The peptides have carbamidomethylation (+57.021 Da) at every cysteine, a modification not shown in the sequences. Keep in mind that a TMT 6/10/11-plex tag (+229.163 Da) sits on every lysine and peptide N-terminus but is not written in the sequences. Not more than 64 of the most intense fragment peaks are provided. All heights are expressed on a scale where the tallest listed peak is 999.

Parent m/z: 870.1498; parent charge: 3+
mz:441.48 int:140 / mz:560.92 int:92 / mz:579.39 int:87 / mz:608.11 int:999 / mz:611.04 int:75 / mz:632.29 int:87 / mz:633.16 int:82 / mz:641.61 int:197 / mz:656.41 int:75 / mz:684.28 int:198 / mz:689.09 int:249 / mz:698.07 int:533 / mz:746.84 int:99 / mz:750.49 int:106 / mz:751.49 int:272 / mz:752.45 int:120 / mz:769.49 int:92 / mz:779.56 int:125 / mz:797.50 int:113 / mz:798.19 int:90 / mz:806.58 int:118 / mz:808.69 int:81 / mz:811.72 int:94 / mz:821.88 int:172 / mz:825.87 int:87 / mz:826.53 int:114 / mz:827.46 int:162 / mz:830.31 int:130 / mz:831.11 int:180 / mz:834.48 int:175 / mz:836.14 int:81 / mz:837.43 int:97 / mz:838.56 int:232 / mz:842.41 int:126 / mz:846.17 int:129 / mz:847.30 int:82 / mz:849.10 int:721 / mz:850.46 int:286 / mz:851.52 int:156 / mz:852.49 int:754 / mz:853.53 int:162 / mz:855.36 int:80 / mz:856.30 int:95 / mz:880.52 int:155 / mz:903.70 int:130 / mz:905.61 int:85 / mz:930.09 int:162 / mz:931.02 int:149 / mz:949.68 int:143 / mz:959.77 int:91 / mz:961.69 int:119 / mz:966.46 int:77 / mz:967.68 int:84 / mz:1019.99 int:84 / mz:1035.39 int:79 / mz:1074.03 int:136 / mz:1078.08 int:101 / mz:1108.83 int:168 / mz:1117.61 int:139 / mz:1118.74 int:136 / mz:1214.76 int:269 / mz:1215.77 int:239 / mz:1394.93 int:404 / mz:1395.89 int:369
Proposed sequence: SRPYLFSNSLPPAVVGCASK (near certain)
Modified residues: only the fixed ones | Monoisotopic mass: 2607.4249 Da | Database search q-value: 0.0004 | Protein: 2-amino-3-ketobutyrate coenzyme A ligase, mitochondrial (Gcat, O88986) | Taxon: Mus musculus | Neutral mass: 2607.428 Da
Matched peaks:
751.49,y5
850.46,y6
949.68,y7
1117.61,y9
1214.76,y10
608.11,y10(2+)
808.69,y14(2+)
1019.99,y17(2+)
641.61,b9(2+)
1394.93,b10
698.07,b10(2+)
746.84,b11(2+)
1074.03,b18(2+)
689.09,b10-H2O(2+)
752.45,y5 M+1
851.52,y6 M+1
1215.77,y10 M+1
1395.89,b10 M+1

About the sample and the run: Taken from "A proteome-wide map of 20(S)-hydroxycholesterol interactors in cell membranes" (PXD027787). Sampled organism(s): Mus musculus. Enzyme: trypsin. Ion dissociation was performed by CID. Fragment tolerance: 0.5 m/z.